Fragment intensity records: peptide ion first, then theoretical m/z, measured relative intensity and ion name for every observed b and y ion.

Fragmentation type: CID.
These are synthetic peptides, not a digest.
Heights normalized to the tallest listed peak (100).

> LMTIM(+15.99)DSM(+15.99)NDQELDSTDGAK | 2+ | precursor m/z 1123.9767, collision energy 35
(390.198, 7) = y4
(491.246, 29) = y5
(578.278, 79) = y6
(589.762, 14) = y11(2+)
(606.299, 14) = b5
(693.305, 100) = y7
(721.326, 21) = b6
(806.389, 79) = y8
(808.358, 14) = b7
(894.849, 43) = y16(2+)
(935.432, 64) = y9
(951.391, 50) = y17(2+)
(955.393, 7) = b8
(1001.914, 71) = y18(2+)
(1063.490, 64) = y10
(1067.435, 36) = y19(2+)
(1069.436, 21) = b9
(1178.517, 36) = y11
(1184.463, 29) = b10
(1292.560, 43) = y12
(1312.522, 14) = b11
(1439.595, 36) = y13
(1441.564, 29) = b12
(1526.628, 64) = y14
(1554.648, 21) = b13
(1641.654, 57) = y15
(1669.675, 29) = b14
(1756.707, 7) = b15
(1788.690, 43) = y16
(1972.782, 14) = b17

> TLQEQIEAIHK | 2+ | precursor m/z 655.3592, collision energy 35
(215.139, 9) = b2
(284.172, 23) = y2
(343.198, 7) = b3
(397.256, 12) = y3
(468.293, 45) = y4
(472.240, 14) = b4
(484.264, 2) = y8(2+)
(548.293, 100) = y9(2+)
(582.306, 11) = b10(2+)
(597.336, 54) = y5
(600.299, 14) = b5
(604.835, 11) = y10(2+)
(710.420, 50) = y6
(713.383, 20) = b6
(838.478, 32) = y7
(842.425, 14) = b7
(913.463, 11) = b8
(967.521, 62) = y8
(1026.547, 16) = b9
(1095.579, 38) = y9
(1163.605, 25) = b10

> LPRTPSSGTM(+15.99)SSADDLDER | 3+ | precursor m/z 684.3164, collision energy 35
(234.650, 2) = b4(2+)
(304.162, 56) = y2
(367.245, 5) = b3
(398.719, 3) = b8(2+)
(417.185, 3) = y7(2+)
(419.188, 20) = y3
(449.243, 12) = b9(2+)
(460.701, 5) = y8(2+)
(468.293, 11) = b4
(504.217, 24) = y9(2+)
(522.761, 53) = b10(2+)
(532.273, 23) = y4
(565.346, 5) = b5
(566.277, 38) = b11(2+)
(577.735, 47) = y10(2+)
(609.793, 36) = b12(2+)
(628.259, 15) = y11(2+)
(645.311, 55) = b13(2+)
(647.299, 55) = y5
(652.378, 17) = b6
(656.770, 24) = y12(2+)
(700.286, 3) = y13(2+)
(702.825, 27) = b14(2+)
(739.410, 12) = b7
(743.802, 2) = y14(2+)
(760.338, 26) = b15(2+)
(762.326, 95) = y6
(792.328, 6) = y15(2+)
(796.431, 17) = b8
(816.880, 23) = b16(2+)
(833.364, 100) = y7
(842.852, 9) = y16(2+)
(874.394, 98) = b17(2+)
(897.479, 35) = b9
(920.396, 62) = y8
(938.915, 8) = b18(2+)
(969.429, 9) = y18(2+)
(1007.428, 77) = y9
(1044.514, 9) = b10
(1131.546, 3) = b11
(1154.463, 11) = y10

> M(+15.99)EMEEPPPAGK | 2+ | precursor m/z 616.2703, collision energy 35
(204.134, 2) = y2
(275.171, 4) = y3
(277.085, 11) = b2
(372.224, 10) = y4
(408.126, 18) = b3
(469.277, 10) = y5
(478.231, 2) = y9(2+)
(537.168, 17) = b4
(542.753, 2) = y10(2+)
(566.330, 100) = y6
(666.211, 46) = b5
(695.372, 21) = y7
(763.264, 4) = b6
(824.415, 30) = y8
(860.316, 5) = b7
(955.455, 28) = y9
(957.369, 3) = b8
(1028.406, 8) = b9
(1084.498, 5) = y10
(1085.428, 5) = b10

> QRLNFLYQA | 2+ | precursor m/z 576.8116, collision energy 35
(218.114, 11) = y2
(285.167, 2) = b2
(330.185, 2) = b5(2+)
(381.177, 24) = y3
(386.727, 2) = b6(2+)
(398.251, 3) = b3
(468.259, 16) = b7(2+)
(494.261, 8) = y4
(512.294, 3) = b4
(532.288, 100) = b8(2+)
(641.329, 4) = y5
(659.362, 13) = b5
(755.372, 11) = y6
(772.446, 34) = b6
(868.456, 3) = y7
(935.510, 30) = b7